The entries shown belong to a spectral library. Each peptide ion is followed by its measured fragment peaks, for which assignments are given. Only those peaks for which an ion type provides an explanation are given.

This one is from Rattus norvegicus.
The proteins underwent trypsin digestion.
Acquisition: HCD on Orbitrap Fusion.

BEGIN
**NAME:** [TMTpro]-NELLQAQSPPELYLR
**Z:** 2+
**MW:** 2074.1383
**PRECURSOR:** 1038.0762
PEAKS
175.119  0.48 y1+
271.176  0.09 y2-NH3+
288.203  0.10 y2+
305.214  0.28 cleaved tag
324.155  0.22 internal PPE
340.187  0.09 internal PEL
391.262  0.12 a1+
419.257  0.48 b1+
437.239  0.14 internal PPEL
451.266  0.14 y3+
520.305  0.29 a2+
548.300  1.00 b2+
564.350  0.43 y4+
600.302  0.10 internal PPELY
633.389  0.19 a3+
661.384  0.86 b3+
746.473  0.07 a4+
774.467  0.55 b4+
790.446  0.07 y6+
870.472  0.25 y7-NH3+
887.498  0.55 y7+
902.527  0.35 b5+
973.564  0.20 b6+
974.529  0.16 y8+
1101.622  0.14 b7+
1173.625  0.26 y10+
1188.656  0.09 b8+
1301.685  0.22 y11+
1414.767  0.15 y12+
END
Reliability: 99%

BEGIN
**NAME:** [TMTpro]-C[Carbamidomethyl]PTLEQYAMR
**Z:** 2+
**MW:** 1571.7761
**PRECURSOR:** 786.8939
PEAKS
136.076  0.17 immonium Y
158.092  0.12 y1-NH3+
175.119  1.00 y1+
289.133  0.18 y2-NH3+
305.214  0.26 cleaved tag
360.170  0.08 y3-NH3+
371.193  0.09 internal LEQ
377.197  0.13 y3+
437.250  0.47 a1+
441.234  0.19 internal PTLE
465.245  0.94 b1+
540.260  0.15 y4+
569.293  0.15 internal PTLEQ
645.334  0.08 b3-H2O+
651.292  0.09 y5-NH3+
663.346  0.26 b3+
668.318  0.58 y5+
732.355  0.10 internal PTLEQY
748.435  0.08 a4+
776.429  0.20 b4+
797.361  0.11 y6+
905.472  0.23 b5+
910.446  0.12 y7+
1033.530  0.22 b6+
1090.537  0.09 y9-H2O+
1091.527  0.08 y9-NH3+
1108.545  0.90 y9+
END
Reliability: 99%

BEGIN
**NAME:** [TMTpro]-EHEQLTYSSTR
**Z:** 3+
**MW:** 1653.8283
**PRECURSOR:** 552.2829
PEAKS
136.076  0.40 immonium Y
175.119  0.40 y1+
286.162  0.76 b2++
305.214  0.49 cleaved tag
350.683  0.62 b3++
406.262  0.45 a1+
414.712  0.68 b4++
434.257  1.00 b1+
450.231  0.27 y4+
571.316  0.43 b2+
613.294  0.27 y5+
700.360  0.28 b3+
714.341  0.46 y6+
827.426  0.25 y7+
955.480  0.28 y8+
1188.581  0.16 b7-NH3+
END
Reliability: 99%